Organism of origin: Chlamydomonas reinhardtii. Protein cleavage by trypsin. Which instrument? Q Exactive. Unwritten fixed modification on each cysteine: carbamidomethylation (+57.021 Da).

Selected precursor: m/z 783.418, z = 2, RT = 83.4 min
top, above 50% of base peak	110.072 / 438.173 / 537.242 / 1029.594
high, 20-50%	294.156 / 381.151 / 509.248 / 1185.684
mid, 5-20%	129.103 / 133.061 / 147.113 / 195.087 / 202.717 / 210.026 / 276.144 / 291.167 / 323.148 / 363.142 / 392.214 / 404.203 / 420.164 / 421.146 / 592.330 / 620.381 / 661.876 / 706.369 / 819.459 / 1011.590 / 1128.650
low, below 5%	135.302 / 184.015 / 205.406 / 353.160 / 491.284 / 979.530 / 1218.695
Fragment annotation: 147.113 is y1 +K, 291.167 is y3 +GS, 392.214 is y4 +T, 491.284 is y5 +V, 592.330 is y6 +T, 706.369 is y7 +N, 819.459 is y8 +I, 1029.594 is y10 +PL, 1185.684 is y12 +GV, 661.876 is y13^2 +H, 381.151 is b3 +DQH, 438.173 is b4 +G, 537.242 is b5 +V, 129.103 is y1-H2O, 1011.590 is y10-H2O, 363.142 is b3-H2O, 420.164 is b4-H2O, 421.146 is b4-NH3, 353.160 is a3, 509.248 is a5, 195.087 is int(HG), 294.156 is int(HGV), 323.148 is int(QHG), 110.072 is immonium H
Sequences that fit: {"DQHGVPLINTVTGSK": "99%"}
Calculated monoisotopic mass: 1564.8209 Da | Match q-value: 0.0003 | Observed mass: 1564.821 Da | Order not shown by the fragments: D1-Q2, P6-L7, G13-S14